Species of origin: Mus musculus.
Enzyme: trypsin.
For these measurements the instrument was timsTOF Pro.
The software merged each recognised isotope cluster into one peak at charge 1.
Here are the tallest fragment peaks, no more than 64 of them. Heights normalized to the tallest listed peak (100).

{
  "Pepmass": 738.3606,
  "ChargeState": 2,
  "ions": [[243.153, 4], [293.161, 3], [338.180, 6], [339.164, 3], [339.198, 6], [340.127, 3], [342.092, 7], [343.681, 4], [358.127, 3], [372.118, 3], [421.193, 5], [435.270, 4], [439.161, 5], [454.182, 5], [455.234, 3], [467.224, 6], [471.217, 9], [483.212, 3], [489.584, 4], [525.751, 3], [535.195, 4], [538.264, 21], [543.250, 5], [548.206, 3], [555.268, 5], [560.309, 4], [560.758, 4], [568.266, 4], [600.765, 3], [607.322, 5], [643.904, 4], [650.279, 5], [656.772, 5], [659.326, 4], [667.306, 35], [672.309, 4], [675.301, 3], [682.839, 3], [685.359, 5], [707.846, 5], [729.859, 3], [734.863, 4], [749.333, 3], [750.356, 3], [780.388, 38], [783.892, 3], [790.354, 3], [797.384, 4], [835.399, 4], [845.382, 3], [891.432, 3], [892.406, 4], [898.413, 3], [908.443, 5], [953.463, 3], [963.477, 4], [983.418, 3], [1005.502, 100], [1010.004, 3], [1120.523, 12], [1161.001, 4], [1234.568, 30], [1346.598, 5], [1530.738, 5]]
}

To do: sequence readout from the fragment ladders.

At charge 2+, a precursor m/z of 738.3606 gives a neutral mass of 1474.707 Da.

From a start of water plus a proton (19.018), the y ions read from the C-terminal end:
y2 338.180: +319.162 = perhaps R + Y (order unknown)
y3 467.224: +129.044 = E
y4 538.264: +71.040 = A
y5 667.306: +129.042 = E
y6 780.388: +113.082 = L/I
y7 908.443: +128.055 = Q
y8 1005.502: +97.059 = P
y9 1120.523: +115.021 = D
y10 1234.568: +114.045 = N
Beyond the last y ion, up to the whole peptide (MH+): 241.15 = perhaps L/I + Q (order unknown)

b series from the N-terminal end, starting value H+ (1.007):
b 471.217: +470.210 = unidentified residues
b 568.266: +97.049 = P

Reading, N- to C-terminus: [gap 241.15]NDPQLEAE[gap 319.162] (unresolved stretches are given as masses). Mass does not tell L from I, so L stands for either.

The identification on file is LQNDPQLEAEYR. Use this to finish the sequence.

- LQ: calculated 241.143, observed 241.15
- YR: calculated 319.164, observed 319.162
Whole peptide: calculated 1474.705 Da, measured 1474.707.

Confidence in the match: 0.99
Identified fragments: {"y2": 338.18, "y3": 467.22, "y4": 538.26, "y5": 667.31, "y6": 780.39, "y7": 908.44, "y8": 1005.50, "y9": 1120.52, "y9^2+": 560.76, "y10": 1234.57, "b4": 471.22, "b5": 568.27, "y5-NH3": 650.28, "y7-NH3": 891.43, "b3-NH3": 339.16, "parent-NH3^2+": 729.86}